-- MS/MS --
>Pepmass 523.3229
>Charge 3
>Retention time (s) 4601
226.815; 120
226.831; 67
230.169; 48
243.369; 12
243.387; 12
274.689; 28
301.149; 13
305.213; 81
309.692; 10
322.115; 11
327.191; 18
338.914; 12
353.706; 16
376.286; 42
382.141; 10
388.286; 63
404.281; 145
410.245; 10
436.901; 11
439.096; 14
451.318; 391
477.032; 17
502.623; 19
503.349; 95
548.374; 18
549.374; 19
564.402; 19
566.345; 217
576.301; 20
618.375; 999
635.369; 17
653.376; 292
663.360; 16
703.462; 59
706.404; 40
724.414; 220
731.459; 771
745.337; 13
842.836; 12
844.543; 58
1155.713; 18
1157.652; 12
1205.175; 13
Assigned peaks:
y1	451.318
y2	566.345
y3	653.376
y3++	327.191
y4	724.414
b1	404.281
b2	503.349
b3	618.375
b4	731.459
b5	844.543
y3-H2O	635.369
y4-H2O	706.404
y4-H2O++	353.706
y5-H2O++	410.245
a1	376.286
a4	703.462
tag ion	305.213
Peptide call: [+304.2071]-VVDLIASDK[+304.2071] (prob. 99%)
PTMs: a TMTpro tag on the N-terminus and a TMTpro tag on K9 | Calculated monoisotopic mass: 1566.9478 Da | Error: -0.6 ppm | Bond coverage: 8 of 8 | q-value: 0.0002 | Protein: Nod factor export ATP-binding protein I (nodI, Q6MRE9) | Protein's organism: Bdellovibrio bacteriovorus | Neutral mass: 1566.947 Da

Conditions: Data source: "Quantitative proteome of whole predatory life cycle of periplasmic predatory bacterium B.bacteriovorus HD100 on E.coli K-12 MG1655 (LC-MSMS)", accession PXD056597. In terms of species, the sample is from Bdellovibrio bacteriovorus HD100. Sample details: strain: HD100 and K-12 MG1655; material: cell pellet; genotype: wild type; medium: Ca/HEPES buffer. Proteins were cut into peptides with trypsin. Measurements were performed with Orbitrap Fusion Lumos as the instrument.